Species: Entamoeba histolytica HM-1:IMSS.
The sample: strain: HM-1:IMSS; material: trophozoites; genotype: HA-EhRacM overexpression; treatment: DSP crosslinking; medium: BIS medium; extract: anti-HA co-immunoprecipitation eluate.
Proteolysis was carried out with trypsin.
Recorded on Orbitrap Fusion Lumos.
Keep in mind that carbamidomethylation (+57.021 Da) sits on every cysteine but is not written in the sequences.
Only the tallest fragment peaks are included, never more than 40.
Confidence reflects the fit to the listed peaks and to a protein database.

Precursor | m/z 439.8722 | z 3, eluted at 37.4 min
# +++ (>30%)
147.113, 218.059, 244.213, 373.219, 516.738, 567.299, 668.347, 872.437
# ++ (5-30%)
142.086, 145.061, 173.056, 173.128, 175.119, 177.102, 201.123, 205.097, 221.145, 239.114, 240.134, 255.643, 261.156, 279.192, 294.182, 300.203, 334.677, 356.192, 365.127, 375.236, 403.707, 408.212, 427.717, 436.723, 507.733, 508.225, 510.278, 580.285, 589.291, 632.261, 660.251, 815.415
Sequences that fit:
- GDICGFTGHPTR [0.99]
PTMs: only the fixed ones | Elemental formula: C55H84N18O18S | Calculated mass: 1316.5932 Da | Mass error: +1.2 ppm | Protein match: Lysine--tRNA ligase (EHI_047810, C4M7X2) | Protein positions: 107-118 | Measured neutral mass: 1316.595 Da | Order taken from the database: G1-D2, P10-T11
Assignments:
373.219,y3
668.347,y6
567.299,y5
516.738,y9^2
872.437,y8
218.059,internal CG
436.723,y8^2
334.677,y6^2
177.102,internal GF-CO
175.119,y1
510.278,y4
815.415,y7
365.127,internal CGF
508.225,y9-NH3^2
408.212,y7^2
255.643,y4^2
173.056,b2
145.061,a2
507.733,y9-H2O^2
427.717,y8-H2O^2
356.192,y3-NH3
205.097,internal GF